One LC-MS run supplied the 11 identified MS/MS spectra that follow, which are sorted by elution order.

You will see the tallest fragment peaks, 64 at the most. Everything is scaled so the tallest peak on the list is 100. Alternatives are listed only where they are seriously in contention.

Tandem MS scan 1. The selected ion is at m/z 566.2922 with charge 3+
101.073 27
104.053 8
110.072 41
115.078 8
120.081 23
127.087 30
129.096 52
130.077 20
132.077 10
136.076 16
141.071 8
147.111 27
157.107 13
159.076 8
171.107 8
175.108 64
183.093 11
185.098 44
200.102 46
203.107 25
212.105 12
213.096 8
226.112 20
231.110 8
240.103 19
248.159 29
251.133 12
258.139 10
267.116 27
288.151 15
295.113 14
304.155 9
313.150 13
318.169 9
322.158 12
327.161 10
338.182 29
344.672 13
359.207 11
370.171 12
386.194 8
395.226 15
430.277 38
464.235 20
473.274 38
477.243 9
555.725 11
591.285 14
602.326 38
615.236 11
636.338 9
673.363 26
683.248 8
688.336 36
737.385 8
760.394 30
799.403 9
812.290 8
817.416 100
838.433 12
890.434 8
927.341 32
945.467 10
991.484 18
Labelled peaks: 477.243 -> y4+, 591.285 -> y5+, 688.336 -> y6+, 344.672 -> y6++, 890.434 -> y8+, 991.484 -> y9+, 159.076 -> b2+, 157.107 -> y1-H2O+, 386.194 -> y7-H2O++, 288.151 -> b6-H2O++, 110.072 -> imm. H
Match: GTLPSHITTTPNSNTR 90%

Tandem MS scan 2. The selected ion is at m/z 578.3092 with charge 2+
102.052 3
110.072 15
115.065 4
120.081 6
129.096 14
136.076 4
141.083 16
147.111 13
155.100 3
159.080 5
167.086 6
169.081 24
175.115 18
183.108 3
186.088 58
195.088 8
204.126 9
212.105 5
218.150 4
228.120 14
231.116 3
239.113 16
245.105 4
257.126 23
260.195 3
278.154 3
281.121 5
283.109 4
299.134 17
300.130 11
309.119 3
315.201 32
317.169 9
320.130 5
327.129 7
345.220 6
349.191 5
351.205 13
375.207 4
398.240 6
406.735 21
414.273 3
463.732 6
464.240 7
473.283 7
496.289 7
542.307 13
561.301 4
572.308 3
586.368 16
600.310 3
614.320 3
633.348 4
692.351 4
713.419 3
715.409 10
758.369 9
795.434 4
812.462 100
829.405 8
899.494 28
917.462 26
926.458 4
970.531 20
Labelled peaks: 345.220 -> y3+, 473.283 -> y4+, 586.368 -> y5+, 715.409 -> y6+, 812.462 -> y7+, 406.735 -> y7++, 899.494 -> y8+, 970.531 -> y9+, 186.088 -> b2+, 257.126 -> b3+, 795.434 -> y7-NH3+, 239.113 -> b3-H2O+, 327.129 -> b4-NH3+
Match: ANASPELQAVR 99%

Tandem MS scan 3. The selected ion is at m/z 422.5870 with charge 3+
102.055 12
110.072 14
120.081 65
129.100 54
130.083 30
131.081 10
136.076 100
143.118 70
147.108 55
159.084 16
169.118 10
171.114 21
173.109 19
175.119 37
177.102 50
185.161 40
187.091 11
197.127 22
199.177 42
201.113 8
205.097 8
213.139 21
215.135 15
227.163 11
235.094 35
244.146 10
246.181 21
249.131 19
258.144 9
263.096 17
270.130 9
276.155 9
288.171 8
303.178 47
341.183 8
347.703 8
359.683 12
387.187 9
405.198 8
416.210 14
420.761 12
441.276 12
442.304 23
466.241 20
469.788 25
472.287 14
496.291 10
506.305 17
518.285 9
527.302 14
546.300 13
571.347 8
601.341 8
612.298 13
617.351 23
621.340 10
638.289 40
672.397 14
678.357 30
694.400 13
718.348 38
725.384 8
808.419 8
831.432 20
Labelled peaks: 246.181 -> y2+, 442.304 -> y4+, 441.276 -> y8++, 469.788 -> y9++, 527.302 -> y10++, 725.384 -> b7+, 213.139 -> y4-NH3++
Match: VLDGPDKVPVVK 90%

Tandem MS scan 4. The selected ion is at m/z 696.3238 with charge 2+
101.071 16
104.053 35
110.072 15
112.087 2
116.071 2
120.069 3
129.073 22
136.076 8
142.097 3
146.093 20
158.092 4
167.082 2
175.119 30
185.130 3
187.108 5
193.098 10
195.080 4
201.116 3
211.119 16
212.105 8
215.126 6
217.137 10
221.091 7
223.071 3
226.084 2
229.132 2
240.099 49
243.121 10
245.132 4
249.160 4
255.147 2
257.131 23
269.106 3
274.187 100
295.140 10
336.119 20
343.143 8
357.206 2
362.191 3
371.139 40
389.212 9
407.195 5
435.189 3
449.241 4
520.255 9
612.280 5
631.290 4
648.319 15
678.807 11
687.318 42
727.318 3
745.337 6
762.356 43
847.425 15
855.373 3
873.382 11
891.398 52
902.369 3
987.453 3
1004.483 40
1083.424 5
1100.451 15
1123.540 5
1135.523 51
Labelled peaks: 175.119 -> y1+, 274.187 -> y2+, 389.212 -> y3+, 520.255 -> y4+, 648.319 -> y5+, 762.356 -> y6+, 891.398 -> y7+, 1004.483 -> y8+, 1135.523 -> y9+, 158.092 -> y1-NH3+, 631.290 -> y5-NH3+, 745.337 -> y6-NH3+, 873.382 -> y7-H2O+, 987.453 -> y8-NH3+, 240.099 -> b2-NH3+, 371.139 -> b3-NH3+, 612.280 -> b5-H2O+, 855.373 -> b7-NH3+, 1100.451 -> b9-H2O+, 101.071 -> a1+, 229.132 -> a2+, 687.318 -> prec-H2O++, 217.137 -> int(ML-CO), 245.132 -> int(ML), 104.053 -> imm. M, 112.087 -> imm. R-NH3
Match: QQMLENQMDVR 99%

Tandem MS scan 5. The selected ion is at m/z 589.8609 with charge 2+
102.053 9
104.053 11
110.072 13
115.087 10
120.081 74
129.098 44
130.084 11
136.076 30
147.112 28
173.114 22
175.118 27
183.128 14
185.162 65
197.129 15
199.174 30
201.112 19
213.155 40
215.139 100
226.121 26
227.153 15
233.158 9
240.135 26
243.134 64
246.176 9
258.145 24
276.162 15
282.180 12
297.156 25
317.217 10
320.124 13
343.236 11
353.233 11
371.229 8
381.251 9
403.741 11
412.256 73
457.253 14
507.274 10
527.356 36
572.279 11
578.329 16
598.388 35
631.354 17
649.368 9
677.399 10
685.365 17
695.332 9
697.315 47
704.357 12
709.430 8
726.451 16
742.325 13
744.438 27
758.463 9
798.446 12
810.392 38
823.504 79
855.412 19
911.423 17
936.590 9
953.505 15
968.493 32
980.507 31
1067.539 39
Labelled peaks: 147.112 -> y1+, 317.217 -> y3+, 527.356 -> y5+, 598.388 -> y6+, 726.451 -> y7+, 823.504 -> y8+, 412.256 -> y8++, 936.590 -> y9+, 243.134 -> b2+, 130.084 -> y1-NH3+, 709.430 -> y7-NH3+, 403.741 -> y8-NH3++, 102.053 -> a1+, 215.139 -> a2+, 282.180 -> int(API), 297.156 -> int(PQA), 381.251 -> int(PIAV), 578.329 -> int(PQAPIA)
Match: EILPQAPIAVK 99%
Looks chimeric with: KEPEPNFQLLDNPAR, 3+, precursor 589.97. Ions: 175.118 -> y1+, 258.145 -> b2+, 457.253 -> y4+, 572.279 -> y5+, 685.365 -> y6+, 695.332 -> b6+, 798.446 -> y7+

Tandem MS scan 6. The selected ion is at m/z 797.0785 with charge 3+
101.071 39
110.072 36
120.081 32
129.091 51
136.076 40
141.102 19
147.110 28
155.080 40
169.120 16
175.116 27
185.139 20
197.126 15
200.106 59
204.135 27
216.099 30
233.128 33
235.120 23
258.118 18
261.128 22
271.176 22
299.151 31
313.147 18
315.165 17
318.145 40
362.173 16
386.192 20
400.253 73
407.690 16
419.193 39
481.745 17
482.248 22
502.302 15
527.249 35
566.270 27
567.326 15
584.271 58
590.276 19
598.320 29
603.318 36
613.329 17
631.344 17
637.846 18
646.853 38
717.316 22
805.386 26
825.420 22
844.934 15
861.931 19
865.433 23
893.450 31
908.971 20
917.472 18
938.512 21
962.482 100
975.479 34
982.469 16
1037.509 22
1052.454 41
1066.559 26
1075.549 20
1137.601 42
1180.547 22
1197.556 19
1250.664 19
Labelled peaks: 175.116 -> y1+, 567.326 -> y5+, 825.420 -> y7+, 938.512 -> y8+, 1066.559 -> y9+, 1137.601 -> y10+, 1250.664 -> y11+, 917.472 -> y16++, 200.106 -> b3+, 844.934 -> y15-NH3++, 908.971 -> y16-NH3++, 1037.509 -> y18-NH3++, 865.433 -> b9-H2O+, 101.071 -> a2+, 110.072 -> imm. H
Match: AGAVQEQQAQQLAQLEEHLAAR 90%

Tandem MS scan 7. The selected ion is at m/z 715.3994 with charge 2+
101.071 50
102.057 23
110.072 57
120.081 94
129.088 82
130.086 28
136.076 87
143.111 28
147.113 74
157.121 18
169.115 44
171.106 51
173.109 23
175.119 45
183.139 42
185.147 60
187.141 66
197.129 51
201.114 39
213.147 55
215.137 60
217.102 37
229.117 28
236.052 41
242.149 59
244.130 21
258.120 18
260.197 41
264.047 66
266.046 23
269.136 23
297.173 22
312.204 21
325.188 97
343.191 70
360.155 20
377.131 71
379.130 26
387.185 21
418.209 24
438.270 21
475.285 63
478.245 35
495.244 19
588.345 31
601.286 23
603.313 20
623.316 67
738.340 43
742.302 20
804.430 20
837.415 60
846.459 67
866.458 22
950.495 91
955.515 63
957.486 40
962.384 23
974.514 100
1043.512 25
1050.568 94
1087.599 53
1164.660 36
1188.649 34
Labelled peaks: 147.113 -> y1+, 260.197 -> y2+, 475.285 -> y4+, 846.459 -> y7+, 974.514 -> y8+, 1087.599 -> y9+, 1188.649 -> y10+, 242.149 -> b3+, 955.515 -> b9+, 130.086 -> y1-NH3+, 957.486 -> y8-NH3+, 325.188 -> b4-H2O+, 438.270 -> b5-H2O+, 101.071 -> a2+
Match: GALTIQEEISQIK 99%

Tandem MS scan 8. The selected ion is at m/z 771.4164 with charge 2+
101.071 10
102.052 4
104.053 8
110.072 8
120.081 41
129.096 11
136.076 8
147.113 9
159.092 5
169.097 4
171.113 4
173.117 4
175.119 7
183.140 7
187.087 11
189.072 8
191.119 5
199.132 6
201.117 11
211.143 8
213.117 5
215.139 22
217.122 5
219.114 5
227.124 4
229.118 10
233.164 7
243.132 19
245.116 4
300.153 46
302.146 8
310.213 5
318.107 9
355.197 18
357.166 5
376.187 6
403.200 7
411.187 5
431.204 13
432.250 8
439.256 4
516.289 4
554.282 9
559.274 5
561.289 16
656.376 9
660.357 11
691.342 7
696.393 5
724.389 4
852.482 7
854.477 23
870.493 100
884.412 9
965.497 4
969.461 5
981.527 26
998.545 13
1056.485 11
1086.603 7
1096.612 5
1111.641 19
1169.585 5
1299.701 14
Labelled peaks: 147.113 -> y1+, 432.250 -> y4+, 561.289 -> y5+, 660.357 -> y6+, 870.493 -> y8+, 998.545 -> y9+, 1111.641 -> y10+, 1299.701 -> y12+, 243.132 -> b2+, 300.153 -> b3+, 431.204 -> b4+, 981.527 -> b9+, 852.482 -> y8-H2O+, 215.139 -> a2+, 403.200 -> a4+, 171.113 -> int(GL), 211.143 -> int(PL), 229.118 -> int(VE), 310.213 -> int(PLV), 439.256 -> int(PLVE), 554.282 -> int(PLVED), 101.071 -> imm. Q, 104.053 -> imm. M
Match: LEGMLQPLVEDGLK 99%

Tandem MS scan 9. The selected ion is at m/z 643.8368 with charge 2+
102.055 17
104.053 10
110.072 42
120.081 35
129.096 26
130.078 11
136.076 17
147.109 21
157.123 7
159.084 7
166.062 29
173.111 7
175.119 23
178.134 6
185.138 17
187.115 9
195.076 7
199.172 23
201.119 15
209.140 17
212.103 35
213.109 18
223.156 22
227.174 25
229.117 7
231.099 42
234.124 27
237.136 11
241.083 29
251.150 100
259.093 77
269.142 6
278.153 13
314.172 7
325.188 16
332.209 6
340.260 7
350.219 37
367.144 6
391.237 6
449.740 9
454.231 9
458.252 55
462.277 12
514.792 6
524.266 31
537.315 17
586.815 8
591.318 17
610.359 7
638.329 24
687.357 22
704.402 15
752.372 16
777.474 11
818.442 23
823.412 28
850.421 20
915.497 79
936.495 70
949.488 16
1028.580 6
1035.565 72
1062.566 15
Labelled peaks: 278.153 -> y2+, 391.237 -> y3+, 462.277 -> y4+, 591.318 -> y5+, 704.402 -> y6+, 818.442 -> y7+, 915.497 -> y8+, 458.252 -> y8++, 1028.580 -> y9+, 514.792 -> y9++, 259.093 -> b2+, 449.740 -> y8-NH3++, 241.083 -> b2-H2O+, 102.055 -> a1+, 231.099 -> a2+, 314.172 -> int(IEA), 325.188 -> int(LPN), 454.231 -> int(ELPN), 104.053 -> imm. M
Match: EELPNIEALMK 99%
Looks chimeric with: LHVLALDMFAR, 2+, precursor 643.36. Ions: 175.119 -> y1+, 251.150 -> b2+, 350.219 -> b3+, 524.266 -> y4+, 752.372 -> y6+, 823.412 -> y7+, 936.495 -> y8+, 1035.565 -> y9+

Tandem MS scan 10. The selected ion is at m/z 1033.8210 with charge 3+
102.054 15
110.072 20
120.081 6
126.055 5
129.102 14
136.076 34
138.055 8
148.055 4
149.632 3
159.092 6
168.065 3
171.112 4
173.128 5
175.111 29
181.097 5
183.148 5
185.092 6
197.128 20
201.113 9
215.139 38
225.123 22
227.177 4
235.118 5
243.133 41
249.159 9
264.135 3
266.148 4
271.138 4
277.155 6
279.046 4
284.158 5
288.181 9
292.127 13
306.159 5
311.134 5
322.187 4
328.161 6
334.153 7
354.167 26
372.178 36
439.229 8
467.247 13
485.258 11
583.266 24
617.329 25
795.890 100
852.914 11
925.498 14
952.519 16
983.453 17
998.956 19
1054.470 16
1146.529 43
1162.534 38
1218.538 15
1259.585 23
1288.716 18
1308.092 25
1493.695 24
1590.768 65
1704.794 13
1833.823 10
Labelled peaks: 235.118 -> y3++, 583.266 -> y4+, 983.453 -> y8+, 1146.529 -> y9+, 1259.585 -> y10+, 1493.695 -> y12+, 1590.768 -> y13+, 795.890 -> y13++, 1704.794 -> y14+, 852.914 -> y14++, 1833.823 -> y15+, 998.956 -> y16++, 1162.534 -> y20++, 1308.092 -> y22++, 243.133 -> b2+, 372.178 -> b3+, 485.258 -> b4+, 1054.470 -> y17-NH3++, 225.123 -> b2-H2O+, 354.167 -> b3-H2O+, 467.247 -> b4-H2O+, 102.054 -> a1+, 215.139 -> a2+, 249.159 -> int(LY-CO), 264.135 -> int(YQ-CO), 271.138 -> int(AAQ), 277.155 -> int(LY), 292.127 -> int(YQ), 328.161 -> int(QGAA), 110.072 -> imm. H, 136.076 -> imm. Y
Match: EIELYQGAAQYENPPHIYALTDNMYR 99%

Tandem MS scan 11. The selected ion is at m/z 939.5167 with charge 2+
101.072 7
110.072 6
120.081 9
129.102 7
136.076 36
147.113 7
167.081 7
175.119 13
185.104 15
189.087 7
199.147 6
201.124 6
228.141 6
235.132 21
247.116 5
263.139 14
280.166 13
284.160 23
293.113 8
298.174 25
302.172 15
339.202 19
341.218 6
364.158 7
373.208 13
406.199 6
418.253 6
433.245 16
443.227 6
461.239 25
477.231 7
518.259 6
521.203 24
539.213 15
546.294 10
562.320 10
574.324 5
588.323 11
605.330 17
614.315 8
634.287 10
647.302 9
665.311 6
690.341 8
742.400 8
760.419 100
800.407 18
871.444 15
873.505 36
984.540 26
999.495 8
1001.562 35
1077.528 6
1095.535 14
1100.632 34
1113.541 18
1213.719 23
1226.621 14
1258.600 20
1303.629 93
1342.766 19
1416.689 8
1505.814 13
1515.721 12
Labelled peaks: 147.113 -> y1+, 562.320 -> y6+, 760.419 -> y8+, 873.505 -> y9+, 1001.562 -> y10+, 1100.632 -> y11+, 1213.719 -> y12+, 1342.766 -> y13+, 1505.814 -> y14+, 189.087 -> b2+, 302.172 -> b3+, 373.208 -> b4+, 665.311 -> b6+, 129.102 -> y1-H2O+, 984.540 -> y10-NH3+, 284.160 -> b3-H2O+, 518.259 -> b5-H2O+, 647.302 -> b6-H2O+, 201.124 -> int(SL), 293.113 -> int(YE), 339.202 -> int(QLP), 341.218 -> int(LVQ), 406.199 -> int(YEL), 477.231 -> int(LAYE), 101.072 -> imm. Q, 136.076 -> imm. Y
Match: TSLAYELVQLPTGSTGIK 99%

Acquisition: Sample source (organism): Gallus gallus. Experimental condition: strain: specific-pathogen-free White Leghorn; material: spleen; time: 4 days post-infection. Cleaved with trypsin. The instrument used was Q Exactive.